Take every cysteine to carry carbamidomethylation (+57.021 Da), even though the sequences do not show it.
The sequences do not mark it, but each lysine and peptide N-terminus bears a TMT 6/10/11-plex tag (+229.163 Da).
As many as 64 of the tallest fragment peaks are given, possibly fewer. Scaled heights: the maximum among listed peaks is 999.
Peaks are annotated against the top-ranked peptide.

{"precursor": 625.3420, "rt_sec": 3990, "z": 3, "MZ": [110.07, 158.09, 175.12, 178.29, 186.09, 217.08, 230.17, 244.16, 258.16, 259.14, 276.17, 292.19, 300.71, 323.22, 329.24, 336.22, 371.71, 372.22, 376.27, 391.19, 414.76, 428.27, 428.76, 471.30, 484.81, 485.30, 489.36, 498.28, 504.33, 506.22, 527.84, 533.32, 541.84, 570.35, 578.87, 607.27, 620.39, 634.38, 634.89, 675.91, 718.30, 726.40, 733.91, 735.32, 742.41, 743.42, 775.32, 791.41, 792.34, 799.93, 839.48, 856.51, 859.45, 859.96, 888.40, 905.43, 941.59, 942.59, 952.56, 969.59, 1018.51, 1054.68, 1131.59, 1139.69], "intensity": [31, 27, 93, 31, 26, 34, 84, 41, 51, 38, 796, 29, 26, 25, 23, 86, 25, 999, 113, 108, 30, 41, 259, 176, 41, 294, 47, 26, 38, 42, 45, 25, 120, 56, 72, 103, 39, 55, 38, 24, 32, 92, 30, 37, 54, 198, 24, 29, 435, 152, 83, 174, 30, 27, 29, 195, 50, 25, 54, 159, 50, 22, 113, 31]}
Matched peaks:
175.12 → y1
276.17 → y2
391.19 → y3
506.22 → y4
607.27 → y5
735.32 → y6
792.34 → y7
905.43 → y8
1018.51 → y9
1131.59 → y10
258.16 → b2++
743.42 → b4
372.22 → b4++
856.51 → b5
428.76 → b5++
969.59 → b6
485.30 → b6++
541.84 → b7++
1139.69 → b8
570.35 → b8++
634.38 → b9++
742.41 → b11++
799.93 → b12++
158.09 → y1-NH3
259.14 → y2-NH3
718.30 → y6-NH3
775.32 → y7-NH3
888.40 → y8-NH3
498.28 → b2-NH3
726.40 → b4-NH3
839.48 → b5-NH3
952.56 → b6-NH3
533.32 → b7-NH3++
675.91 → b10-H2O++
733.91 → b11-NH3++
791.41 → b12-NH3++
941.59 → a6
186.09 → internal GQ
217.08 → internal TD
230.17 → cleaved tag
Peptide candidates: {"REIDLLLGQTDDTR": "99%"}
Modifications: only the fixed ones | Formula: C76[13C]4H137N22[15N]O28 | Share of listed intensity explained: 83% | Backbone bonds with an ion: 11 of 13 | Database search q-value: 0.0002 | Protein: U5 small nuclear ribonucleoprotein 200 kDa helicase (Snrnp200, Q6P4T2) | Order not shown by the fragments: R1-E2, I3-D4

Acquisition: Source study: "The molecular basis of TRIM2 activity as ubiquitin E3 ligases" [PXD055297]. Organisms in this study: Homo sapiens and Mus musculus. The sample: method: TMT isobaric labelling, high pH reversed-phase fractionation, nanoLC-MS/MS DDA; fraction: fraction 10. Proteins were proteolysed with trypsin. Fragmentation | HCD.